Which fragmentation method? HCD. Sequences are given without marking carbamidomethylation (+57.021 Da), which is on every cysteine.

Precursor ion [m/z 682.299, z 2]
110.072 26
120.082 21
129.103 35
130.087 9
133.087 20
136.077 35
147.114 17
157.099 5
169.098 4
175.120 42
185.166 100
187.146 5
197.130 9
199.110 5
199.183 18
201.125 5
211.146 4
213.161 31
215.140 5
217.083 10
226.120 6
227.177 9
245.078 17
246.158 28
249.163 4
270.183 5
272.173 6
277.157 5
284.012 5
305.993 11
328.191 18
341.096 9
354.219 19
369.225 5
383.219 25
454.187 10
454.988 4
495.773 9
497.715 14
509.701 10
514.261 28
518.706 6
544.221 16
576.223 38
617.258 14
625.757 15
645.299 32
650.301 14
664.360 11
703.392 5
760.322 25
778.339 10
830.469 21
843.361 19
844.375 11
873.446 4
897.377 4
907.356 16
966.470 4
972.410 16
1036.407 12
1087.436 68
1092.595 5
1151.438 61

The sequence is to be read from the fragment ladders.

The precursor's neutral mass is 1362.583 Da, given m/z 682.299 and charge 2+.

In the y series, reading runs from the C-terminus and begins at water plus a proton (19.018):
y1 175.120: +156.102 = R
y2 246.158: +71.038 = A
y3 383.219: +137.061 = H
y4 514.261: +131.042 = M
y5 645.299: +131.038 = M
y6 760.322: +115.023 = D
y7 907.356: +147.034 = M(+15.99)
y8 1036.407: +129.051 = E
y9 1151.438: +115.031 = D
From: last y ion; to: whole peptide (MH+); difference: 212.15 = a gap that could be L/I + V

b ladder (N-terminus first), start = proton (1.007):
b2 213.161: +212.154 = a gap that could be L/I + V
b3 328.191: +115.030 = D

From these steps alone: [212.154 Da]DEM[Oxidation]DMMHAR.

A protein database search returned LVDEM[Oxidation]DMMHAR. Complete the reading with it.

LV accounts for the 212.154 gap (calc. 212.152).
Peptide mass: 1362.573 Da (calculated).

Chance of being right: 0.99
Interpreted peaks: 110.072 imm(H); 175.120 y1; 185.166 a2; 213.161 b2; 217.083 int(DE-CO); 245.078 int(DE); 246.158 y2; 328.191 b3; 383.219 y3; 454.187 y7++; 509.701 y8-H2O++; 514.261 y4; 518.706 y8++; 544.221 y9-CH4SO++; 576.223 y9++; 625.757 y10++; 645.299 y5; 650.301 precursor-CH4SO++; 760.322 y6; 843.361 y7-CH4SO; 907.356 y7; 972.410 y8-CH4SO; 1036.407 y8; 1087.436 y9-CH4SO; 1151.438 y9